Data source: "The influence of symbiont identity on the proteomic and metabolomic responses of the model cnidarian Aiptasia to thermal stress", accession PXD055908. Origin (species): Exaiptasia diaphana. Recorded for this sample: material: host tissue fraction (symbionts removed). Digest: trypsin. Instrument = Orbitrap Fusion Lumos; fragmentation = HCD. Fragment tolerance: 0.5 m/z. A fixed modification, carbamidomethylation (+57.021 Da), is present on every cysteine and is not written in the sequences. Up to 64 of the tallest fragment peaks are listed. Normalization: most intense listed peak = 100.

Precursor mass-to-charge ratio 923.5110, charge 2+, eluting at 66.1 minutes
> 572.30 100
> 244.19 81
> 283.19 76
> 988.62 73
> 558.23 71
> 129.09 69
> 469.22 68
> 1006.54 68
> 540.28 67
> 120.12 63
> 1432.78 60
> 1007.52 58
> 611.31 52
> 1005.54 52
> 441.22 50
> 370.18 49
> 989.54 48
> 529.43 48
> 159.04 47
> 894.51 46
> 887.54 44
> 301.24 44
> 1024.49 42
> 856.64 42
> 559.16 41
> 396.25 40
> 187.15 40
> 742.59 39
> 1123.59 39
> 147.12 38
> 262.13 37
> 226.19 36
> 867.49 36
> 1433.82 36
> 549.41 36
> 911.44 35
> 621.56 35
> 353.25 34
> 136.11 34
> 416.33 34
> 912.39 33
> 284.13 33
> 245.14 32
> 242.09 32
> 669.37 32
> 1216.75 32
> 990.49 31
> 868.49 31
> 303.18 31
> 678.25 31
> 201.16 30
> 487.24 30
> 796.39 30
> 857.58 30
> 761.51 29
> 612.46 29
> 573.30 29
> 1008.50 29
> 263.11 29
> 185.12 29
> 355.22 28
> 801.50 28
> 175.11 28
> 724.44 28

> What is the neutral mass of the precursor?
Take the m/z, subtract 1.00728, multiply what remains by 2, and you get 1845.007 Da.

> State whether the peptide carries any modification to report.
Negative.

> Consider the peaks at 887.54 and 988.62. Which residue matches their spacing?
The peaks are 101.08 apart, matching threonine (T) with residue mass 101.05.

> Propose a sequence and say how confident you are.
AGATISEDLTSASLIIGVK [0.99]

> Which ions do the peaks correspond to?
283.19 (b4-H2O), 988.62 (y10), 129.09 (b2), 1432.78 (y14), 989.54 (y10 isotope), 529.43 (y5), 887.54 (y9), 301.24 (b4), 396.25 (b5-H2O), 147.12 (y1), 1433.82 (y14 isotope), 416.33 (y4), 1216.75 (y12), 303.18 (y3)